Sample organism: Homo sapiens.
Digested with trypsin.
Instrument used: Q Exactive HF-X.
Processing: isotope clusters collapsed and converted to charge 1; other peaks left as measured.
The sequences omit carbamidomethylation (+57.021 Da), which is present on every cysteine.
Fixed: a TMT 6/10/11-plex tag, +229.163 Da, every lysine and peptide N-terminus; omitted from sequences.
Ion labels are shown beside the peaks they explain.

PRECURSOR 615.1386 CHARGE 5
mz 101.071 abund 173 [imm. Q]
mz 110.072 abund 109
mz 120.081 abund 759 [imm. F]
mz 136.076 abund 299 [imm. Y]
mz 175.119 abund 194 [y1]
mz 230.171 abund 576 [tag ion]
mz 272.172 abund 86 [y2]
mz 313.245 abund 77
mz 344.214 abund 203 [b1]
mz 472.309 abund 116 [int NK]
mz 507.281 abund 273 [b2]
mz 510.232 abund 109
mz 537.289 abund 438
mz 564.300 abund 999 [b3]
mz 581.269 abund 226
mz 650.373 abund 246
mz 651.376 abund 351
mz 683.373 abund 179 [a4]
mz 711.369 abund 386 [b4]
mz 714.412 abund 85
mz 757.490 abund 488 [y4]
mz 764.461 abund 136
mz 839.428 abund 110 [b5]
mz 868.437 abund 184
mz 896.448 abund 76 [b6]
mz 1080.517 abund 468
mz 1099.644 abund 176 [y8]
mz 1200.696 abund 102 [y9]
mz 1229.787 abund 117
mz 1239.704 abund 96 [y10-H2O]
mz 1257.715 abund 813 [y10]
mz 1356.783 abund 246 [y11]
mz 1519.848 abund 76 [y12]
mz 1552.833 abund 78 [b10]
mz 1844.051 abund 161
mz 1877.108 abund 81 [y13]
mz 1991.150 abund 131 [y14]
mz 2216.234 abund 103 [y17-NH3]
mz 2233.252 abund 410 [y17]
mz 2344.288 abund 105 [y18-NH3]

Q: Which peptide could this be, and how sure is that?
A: NYGFQGGQNKYVGTGGIDQKPR (prob. 0.99)